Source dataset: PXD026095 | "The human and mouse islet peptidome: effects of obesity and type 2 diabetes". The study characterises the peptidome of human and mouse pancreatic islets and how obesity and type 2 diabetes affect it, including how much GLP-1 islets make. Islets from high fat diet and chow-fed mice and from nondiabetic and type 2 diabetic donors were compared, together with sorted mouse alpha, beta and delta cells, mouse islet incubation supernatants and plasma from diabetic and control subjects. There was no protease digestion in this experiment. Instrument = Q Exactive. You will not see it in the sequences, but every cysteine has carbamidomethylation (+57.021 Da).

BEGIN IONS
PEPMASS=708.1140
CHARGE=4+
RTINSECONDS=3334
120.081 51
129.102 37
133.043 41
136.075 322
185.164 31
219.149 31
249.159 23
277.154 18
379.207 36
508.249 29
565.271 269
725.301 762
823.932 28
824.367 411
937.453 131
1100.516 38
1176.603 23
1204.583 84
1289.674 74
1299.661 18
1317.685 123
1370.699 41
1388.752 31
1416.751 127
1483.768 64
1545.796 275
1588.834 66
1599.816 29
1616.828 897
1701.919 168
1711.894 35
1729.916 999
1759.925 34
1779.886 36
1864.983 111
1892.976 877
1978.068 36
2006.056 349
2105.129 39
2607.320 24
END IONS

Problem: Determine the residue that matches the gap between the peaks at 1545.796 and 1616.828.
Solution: The observed gap, 71.032, agrees with the residue mass of alanine (A), 71.037.

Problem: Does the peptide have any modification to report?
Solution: No reportable modification.

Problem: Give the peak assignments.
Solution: 120.081 F immonium | 133.043 C(cam) immonium | 136.075 Y immonium | 219.149 a2 | 249.159 internal LY-CO | 277.154 internal LY | 379.207 y3 | 508.249 y4 | 565.271 y5 | 725.301 y6 | 824.367 y7 | 937.453 y8 | 1100.516 y9 | 1289.674 a11 | 1317.685 b11 | 1388.752 a12 | 1416.751 b12 | 1545.796 b13 | 1588.834 a14 | 1599.816 b14-NH3 | 1616.828 b14 | 1701.919 a15 | 1711.894 b15-H2O | 1729.916 b15 | 1864.983 a16 | 1892.976 b16 | 1978.068 a17 | 2006.056 b17 | 2105.129 b18 | 2607.320 b22

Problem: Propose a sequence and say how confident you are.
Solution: {"FVKQHLCGPHLVEALYLVCGERGF": "99%"}

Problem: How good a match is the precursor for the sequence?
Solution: That is an error of +0.5 ppm, since the calculated m/z is 708.1136.

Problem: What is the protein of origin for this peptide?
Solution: Insulin-1 (Ins1, P01325, Mus musculus), residues 25 to 48.

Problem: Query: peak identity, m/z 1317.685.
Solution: m/z 1317.685 is b11: the first 11 residues (FVKQHLCGPHL), charge 1+.

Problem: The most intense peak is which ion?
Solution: At m/z 1729.916 the ion is b15, which denotes the first 15 residues (FVKQHLCGPHLVEAL), charge 1+.